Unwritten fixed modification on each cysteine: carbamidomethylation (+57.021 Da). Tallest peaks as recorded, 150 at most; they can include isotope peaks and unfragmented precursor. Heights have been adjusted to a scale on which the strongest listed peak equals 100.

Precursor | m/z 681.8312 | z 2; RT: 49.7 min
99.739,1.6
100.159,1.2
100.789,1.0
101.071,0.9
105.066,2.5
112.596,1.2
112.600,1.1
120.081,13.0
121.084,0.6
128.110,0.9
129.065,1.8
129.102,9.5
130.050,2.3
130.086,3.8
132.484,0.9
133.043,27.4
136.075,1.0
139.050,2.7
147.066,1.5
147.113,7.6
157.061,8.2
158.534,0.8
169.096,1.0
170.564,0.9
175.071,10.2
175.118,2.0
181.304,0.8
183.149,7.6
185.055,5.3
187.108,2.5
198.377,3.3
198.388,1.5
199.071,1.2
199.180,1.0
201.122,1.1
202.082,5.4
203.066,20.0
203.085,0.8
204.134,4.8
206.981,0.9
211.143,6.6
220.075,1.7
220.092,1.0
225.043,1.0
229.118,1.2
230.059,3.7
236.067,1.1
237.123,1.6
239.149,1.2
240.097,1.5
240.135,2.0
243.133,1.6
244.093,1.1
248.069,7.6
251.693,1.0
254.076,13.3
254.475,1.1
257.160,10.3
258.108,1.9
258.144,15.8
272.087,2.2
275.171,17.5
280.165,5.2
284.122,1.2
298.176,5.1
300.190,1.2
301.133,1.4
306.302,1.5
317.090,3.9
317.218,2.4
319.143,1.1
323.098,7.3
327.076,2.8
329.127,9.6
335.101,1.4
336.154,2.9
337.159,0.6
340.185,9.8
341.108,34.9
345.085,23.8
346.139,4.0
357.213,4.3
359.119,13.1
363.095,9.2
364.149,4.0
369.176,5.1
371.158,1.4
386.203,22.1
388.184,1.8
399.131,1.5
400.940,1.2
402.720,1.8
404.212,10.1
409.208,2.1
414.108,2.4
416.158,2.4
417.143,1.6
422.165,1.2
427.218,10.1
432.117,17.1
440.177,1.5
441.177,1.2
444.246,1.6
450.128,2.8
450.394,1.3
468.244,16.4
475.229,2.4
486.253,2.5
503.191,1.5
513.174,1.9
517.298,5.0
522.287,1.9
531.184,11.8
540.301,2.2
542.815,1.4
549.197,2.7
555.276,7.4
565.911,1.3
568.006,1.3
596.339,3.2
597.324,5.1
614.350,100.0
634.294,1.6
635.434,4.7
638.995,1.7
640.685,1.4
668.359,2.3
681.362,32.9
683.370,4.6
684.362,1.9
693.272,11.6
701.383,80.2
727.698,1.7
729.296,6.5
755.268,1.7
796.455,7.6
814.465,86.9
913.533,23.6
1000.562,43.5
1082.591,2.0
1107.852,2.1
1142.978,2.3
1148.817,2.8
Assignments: Imm-Q at 101.071, y1-H2O at 129.102, y1-NH3 at 130.086, Imm-C(cam) at 133.043, y1 at 147.113, int SV-H2O at 169.096, a2 at 175.071, int PL-CO at 183.149, b2-H2O at 185.055, int SV at 187.108, int LS at 201.122, b2 at 203.066, int PL at 211.143, int SC-CO at 220.075, int SC-H2O at 230.059, int EQ-H2O at 240.097, int LE at 243.133, int SC at 248.069, y2-H2O at 257.160, int EQ at 258.108, y2-NH3 at 258.144, y2 at 275.171, int LSP-H2O at 280.165, int LSP at 298.176, int SVL at 300.190, a3 at 335.101, int PLE at 340.185, b3-H2O at 345.085, b3 at 363.095, y3-H2O at 386.203, y3 at 404.212, int SPLE at 427.218, b4-H2O at 432.117, b4 at 450.128, int PLEQ at 468.244, y4 at 517.298, b5-H2O at 531.184, b5 at 549.197, y5-H2O at 596.339, y5-NH3 at 597.324, y5 at 614.350, y6-NH3 at 684.362, y6 at 701.383, y7-H2O at 796.455, y7 at 814.465, y8 at 913.533, y9 at 1000.562
Match: DSCSVLSPLEQK (99%)
Cleavages seen: 10 of 11
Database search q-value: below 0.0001
Neutral mass: 1361.648 Da

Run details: This sample is of Schistosoma mansoni origin. Proteins were cut into peptides with trypsin. The instrument used was Q Exactive HF.